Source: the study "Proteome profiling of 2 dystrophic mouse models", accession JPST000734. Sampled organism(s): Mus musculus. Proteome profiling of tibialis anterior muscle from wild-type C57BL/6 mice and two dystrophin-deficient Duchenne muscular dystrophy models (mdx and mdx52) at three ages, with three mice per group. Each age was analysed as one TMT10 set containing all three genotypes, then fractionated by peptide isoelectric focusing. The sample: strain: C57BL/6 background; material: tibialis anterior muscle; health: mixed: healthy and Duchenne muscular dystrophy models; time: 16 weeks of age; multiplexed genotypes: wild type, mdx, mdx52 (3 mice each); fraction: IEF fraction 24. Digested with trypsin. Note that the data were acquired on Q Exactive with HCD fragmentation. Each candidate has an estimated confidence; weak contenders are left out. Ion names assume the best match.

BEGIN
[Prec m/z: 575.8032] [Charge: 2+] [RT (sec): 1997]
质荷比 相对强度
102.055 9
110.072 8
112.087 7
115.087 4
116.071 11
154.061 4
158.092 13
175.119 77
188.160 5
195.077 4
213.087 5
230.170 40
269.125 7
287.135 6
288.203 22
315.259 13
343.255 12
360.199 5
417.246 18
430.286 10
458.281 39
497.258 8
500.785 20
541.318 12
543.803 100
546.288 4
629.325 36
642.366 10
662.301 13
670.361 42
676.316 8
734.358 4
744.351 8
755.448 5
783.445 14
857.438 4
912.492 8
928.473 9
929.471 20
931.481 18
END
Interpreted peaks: 175.119 y1+, 417.246 y3+, 546.288 y4+, 343.255 b1+, 458.281 b2+, 734.358 b4+, 158.092 y1-NH3+, 287.135 y2-NH3+, 629.325 y5-CH4SO+, 744.351 y6-CH4SO+, 541.318 b3-CH4SO+, 670.361 b4-CH4SO+, 783.445 b5-CH4SO+, 912.492 b6-CH4SO+, 315.259 a1+, 430.286 a2+, 543.803 precursor-CH4SO++, 102.055 imm E, 112.087 imm R-NH3, 230.170 intact tag
Putative peptide: [+229.1629]-LDM[+15.9949]EIER (very strong, 99%)
Elemental formula: C45[13C]4H84N11[15N]O17S; Calculated monoisotopic mass: 1149.5903 Da; Precursor mass error: +1.4 ppm; Intensity explained: 71%; Bond coverage: 5 of 6; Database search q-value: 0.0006; From protein: Cytoplasmic dynein 1 heavy chain 1 (Dync1h1, Q9JHU4); Residues: 901-907; Organism: Mus musculus; Measured neutral mass: 1149.592 Da; Stretches of unproven order: I5-E6